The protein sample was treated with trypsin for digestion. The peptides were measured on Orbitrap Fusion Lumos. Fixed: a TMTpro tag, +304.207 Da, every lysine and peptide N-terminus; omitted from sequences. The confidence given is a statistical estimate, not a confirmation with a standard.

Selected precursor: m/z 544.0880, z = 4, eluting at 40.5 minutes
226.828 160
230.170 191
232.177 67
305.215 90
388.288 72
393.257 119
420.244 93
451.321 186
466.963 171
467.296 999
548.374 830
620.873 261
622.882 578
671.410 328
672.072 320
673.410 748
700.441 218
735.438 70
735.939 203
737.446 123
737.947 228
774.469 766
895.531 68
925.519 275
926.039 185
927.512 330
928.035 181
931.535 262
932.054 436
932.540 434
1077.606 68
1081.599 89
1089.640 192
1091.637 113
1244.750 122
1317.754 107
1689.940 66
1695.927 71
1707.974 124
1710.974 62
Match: DKKDPEPK
How sure: 98%
Modifications: only the fixed ones
Theoretical neutral mass: 2172.3260 Da
Precursor mass error: -1.4 ppm
Backbone bonds with an ion: 4 of 7
Measured neutral mass: 2172.323 Da
Order not fixed by the main ion series: K2-D4, P5-E6
What each peak is: 305.22 -> cleaved tag, 420.24 -> b1, 451.32 -> y1, 467.30 -> b4 3+, 548.37 -> y2, 700.44 -> b4 2+, 774.47 -> y4